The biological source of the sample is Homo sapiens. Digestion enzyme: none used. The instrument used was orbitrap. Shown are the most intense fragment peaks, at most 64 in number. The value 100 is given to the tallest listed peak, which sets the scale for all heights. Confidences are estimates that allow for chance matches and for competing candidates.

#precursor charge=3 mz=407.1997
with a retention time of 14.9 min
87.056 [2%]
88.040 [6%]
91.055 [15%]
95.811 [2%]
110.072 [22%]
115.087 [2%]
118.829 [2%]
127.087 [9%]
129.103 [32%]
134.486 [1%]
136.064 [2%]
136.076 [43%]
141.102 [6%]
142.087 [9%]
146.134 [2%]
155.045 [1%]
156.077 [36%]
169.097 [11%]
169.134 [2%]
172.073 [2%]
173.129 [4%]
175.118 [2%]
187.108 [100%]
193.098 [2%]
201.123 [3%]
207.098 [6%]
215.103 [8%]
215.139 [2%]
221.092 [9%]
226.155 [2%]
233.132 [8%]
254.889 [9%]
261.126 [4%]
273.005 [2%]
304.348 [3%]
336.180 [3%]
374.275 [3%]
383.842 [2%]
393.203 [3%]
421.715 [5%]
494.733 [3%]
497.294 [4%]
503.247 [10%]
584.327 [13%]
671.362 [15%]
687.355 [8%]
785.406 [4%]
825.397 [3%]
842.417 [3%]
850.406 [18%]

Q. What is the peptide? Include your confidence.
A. DVYGNSSGRKH
ID confidence: 0.99

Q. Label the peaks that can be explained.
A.
156.077 → y1
497.294 → y4
584.327 → y5
671.362 → y6
336.180 → y6 2+
785.406 → y7
393.203 → y7 2+
842.417 → y8
421.715 → y8 2+
503.247 → y9 2+
215.103 → b2
825.397 → y8-NH3
494.733 → y9-NH3 2+
88.040 → a1
187.108 → a2
172.073 → internal GN
193.098 → internal YG-CO
221.092 → internal YG
87.056 → imm(N)
110.072 → imm(H)
136.076 → imm(Y)

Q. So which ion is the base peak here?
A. Peak at m/z 187.108, assigned a2: the first 2 residues (DV), charge 1+, minus CO.